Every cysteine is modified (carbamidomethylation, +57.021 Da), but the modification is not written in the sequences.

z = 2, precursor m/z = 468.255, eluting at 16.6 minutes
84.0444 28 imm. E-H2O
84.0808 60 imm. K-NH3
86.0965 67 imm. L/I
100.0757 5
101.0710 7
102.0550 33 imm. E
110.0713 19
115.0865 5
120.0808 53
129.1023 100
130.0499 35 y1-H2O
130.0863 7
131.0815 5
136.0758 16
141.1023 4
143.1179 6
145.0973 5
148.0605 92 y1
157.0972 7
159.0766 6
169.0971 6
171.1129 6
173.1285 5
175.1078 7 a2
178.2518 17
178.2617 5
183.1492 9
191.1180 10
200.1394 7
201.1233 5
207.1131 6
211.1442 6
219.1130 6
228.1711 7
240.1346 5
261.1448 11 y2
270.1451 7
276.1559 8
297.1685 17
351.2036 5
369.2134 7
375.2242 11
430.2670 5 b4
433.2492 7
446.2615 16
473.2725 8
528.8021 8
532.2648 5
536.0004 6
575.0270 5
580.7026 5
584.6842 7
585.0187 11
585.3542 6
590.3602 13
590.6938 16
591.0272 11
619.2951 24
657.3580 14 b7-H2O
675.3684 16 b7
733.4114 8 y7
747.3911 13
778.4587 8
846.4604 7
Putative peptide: TTKVTGSLE, probability 0.99
Chemical formula: C39H70N10O16
Monoisotopic mass: 934.4971 Da
Bonds covered: 4 of 8
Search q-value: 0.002
Protein match: Non-selective voltage-gated ion channel VDAC1 (VDAC1, P21796)
Organism: Homo sapiens
Order not shown by the fragments: K3-V4, T5-S7

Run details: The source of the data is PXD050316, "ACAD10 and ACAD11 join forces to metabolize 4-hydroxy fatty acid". Taxonomy: Homo sapiens. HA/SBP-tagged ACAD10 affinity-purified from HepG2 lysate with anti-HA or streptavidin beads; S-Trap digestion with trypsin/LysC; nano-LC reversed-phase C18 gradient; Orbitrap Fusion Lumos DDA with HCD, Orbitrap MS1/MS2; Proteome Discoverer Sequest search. Experimental condition: material: cell lysate affinity pull-down; extract: anti-HA pull-down. Fragment spectra were generated by HCD and measured on Orbitrap Fusion Lumos.